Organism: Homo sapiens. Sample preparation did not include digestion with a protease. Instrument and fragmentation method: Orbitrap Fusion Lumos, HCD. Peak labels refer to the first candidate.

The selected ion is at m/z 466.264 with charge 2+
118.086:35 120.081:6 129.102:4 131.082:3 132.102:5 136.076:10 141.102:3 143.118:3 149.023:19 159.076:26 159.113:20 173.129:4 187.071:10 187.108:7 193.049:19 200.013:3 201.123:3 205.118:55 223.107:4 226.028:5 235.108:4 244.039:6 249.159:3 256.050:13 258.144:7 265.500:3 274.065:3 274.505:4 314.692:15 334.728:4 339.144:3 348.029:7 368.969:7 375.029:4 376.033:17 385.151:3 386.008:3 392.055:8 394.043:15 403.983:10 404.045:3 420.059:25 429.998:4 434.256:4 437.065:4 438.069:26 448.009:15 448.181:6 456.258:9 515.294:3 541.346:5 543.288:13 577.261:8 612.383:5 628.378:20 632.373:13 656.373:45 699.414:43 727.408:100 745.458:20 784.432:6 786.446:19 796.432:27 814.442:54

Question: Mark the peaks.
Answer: 118.086 -> y1 +V, 205.118 -> y2 +S, 632.373 -> y6, 745.458 -> y7 +I, 187.071 -> b2 +DA, 456.258 -> b4 +IR, 543.288 -> b5 +S, 656.373 -> b6 +L, 727.408 -> b7 +A, 814.442 -> b8 +S, 187.108 -> y2-H2O, 258.144 -> y3-H2O, 796.432 -> b8-H2O, 159.076 -> a2, 515.294 -> a5, 628.378 -> a6, 699.414 -> a7, 786.446 -> a8, 173.129 -> SL-CO internal, 201.123 -> SL internal

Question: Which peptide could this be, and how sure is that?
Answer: DAIRSLASV, 99%

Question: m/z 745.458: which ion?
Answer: The signal at m/z 745.458 corresponds to y7, namely the last 7 residues (IRSLASV), charge 1+.

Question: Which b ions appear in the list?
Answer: b2, b4, b5, b6, b7 and b8.

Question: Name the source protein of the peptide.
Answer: ATP-dependent RNA helicase DDX50 (DDX50, Q9BQ39), residues 529 to 537.